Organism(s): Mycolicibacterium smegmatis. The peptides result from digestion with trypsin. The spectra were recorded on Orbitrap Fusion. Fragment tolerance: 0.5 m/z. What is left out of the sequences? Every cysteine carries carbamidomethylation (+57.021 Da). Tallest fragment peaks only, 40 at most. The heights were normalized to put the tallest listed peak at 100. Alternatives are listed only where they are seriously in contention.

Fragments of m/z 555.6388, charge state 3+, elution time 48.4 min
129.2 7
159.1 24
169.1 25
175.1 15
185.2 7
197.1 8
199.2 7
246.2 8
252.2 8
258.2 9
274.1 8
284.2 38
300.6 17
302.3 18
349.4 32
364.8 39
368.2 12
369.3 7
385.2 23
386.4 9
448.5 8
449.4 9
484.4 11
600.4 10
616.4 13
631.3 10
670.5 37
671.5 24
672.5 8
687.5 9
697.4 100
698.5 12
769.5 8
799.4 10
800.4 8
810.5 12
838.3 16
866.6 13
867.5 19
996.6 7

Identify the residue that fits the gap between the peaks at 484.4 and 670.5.
Measured gap 186.1 versus residue mass 186.1: a match to tryptophan (W).

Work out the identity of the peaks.
175.1: y1 +R, 385.2: y3 +PL, 484.4: y4 +V, 670.5: y5 +W, 769.5: y6 +V, 866.6: y7 +P, 169.1: b2 +AP, 799.4: b7, 368.2: y3-NH3, 159.1: immonium W

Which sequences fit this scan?
APHNHLEPVWVPLR (confidence 99%)

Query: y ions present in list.
y1, y3, y4, y5, y6 and y7.

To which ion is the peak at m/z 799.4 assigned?
m/z 799.4, ion b7, the first 7 residues (APHNHLE), charge 1+.

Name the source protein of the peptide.
Iron-containing redox enzyme family protein (MSMEG_1773, A0QTA7), residues 31 to 44; it is shared, with other genes numbering 1.